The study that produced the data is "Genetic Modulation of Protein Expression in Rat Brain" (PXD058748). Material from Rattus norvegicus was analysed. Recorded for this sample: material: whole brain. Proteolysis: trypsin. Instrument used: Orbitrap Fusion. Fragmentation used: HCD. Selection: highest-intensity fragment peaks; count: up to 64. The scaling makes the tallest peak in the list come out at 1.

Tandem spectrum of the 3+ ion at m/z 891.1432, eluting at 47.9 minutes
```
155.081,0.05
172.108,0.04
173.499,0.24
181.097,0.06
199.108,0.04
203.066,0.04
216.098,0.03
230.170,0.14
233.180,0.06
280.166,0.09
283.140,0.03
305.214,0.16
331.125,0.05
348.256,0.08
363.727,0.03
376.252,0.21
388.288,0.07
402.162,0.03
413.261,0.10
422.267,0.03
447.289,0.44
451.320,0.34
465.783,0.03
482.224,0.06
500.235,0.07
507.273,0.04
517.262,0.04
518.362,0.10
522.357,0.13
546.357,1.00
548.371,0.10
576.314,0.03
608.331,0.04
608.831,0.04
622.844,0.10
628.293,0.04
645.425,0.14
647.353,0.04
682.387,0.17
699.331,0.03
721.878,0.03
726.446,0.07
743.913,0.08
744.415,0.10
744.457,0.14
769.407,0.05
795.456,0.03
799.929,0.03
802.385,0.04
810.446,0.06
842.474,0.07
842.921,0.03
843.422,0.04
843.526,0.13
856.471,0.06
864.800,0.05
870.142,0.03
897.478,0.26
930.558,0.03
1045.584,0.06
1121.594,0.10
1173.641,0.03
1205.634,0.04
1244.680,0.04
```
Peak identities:
546.357,b(3)
447.289,b(2)
451.320,y(1)
897.478,y(5)
376.252,b(1)
682.387,y(3)
305.214,intact tag
744.457,b(5)
522.357,y(2)
843.526,b(6)
518.362,a(3)
1121.594,y(7)-NH3
348.256,a(1)
726.446,b(5)-H2O
500.235,internal-PTVSD
1045.584,b(8)
810.446,y(4)
181.097,internal-PT-H2O
331.125,internal-SDQ
199.108,internal-PT
1244.680,b(10)
203.066,internal-SD
628.293,internal-PTVSDQ
402.162,internal-SDQA
216.098,internal-SQ
1173.641,b(9)
930.558,b(7)
Candidates, best first:
1) [TMTpro]-AAVPTVSDQAAAM[Oxidation]QLSQC[Carbamidomethyl]AK[TMTpro] [99%]
Formula: C100[13C]14H193N27[15N]4O37S2
Calculated monoisotopic mass: 2670.3966 Da
Precursor error: +4.2 ppm
Matched intensity: 63%
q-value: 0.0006
Species: Rattus norvegicus
Observed mass: 2670.408 Da
Residues the ladder does not order: P4-T5, A11-L15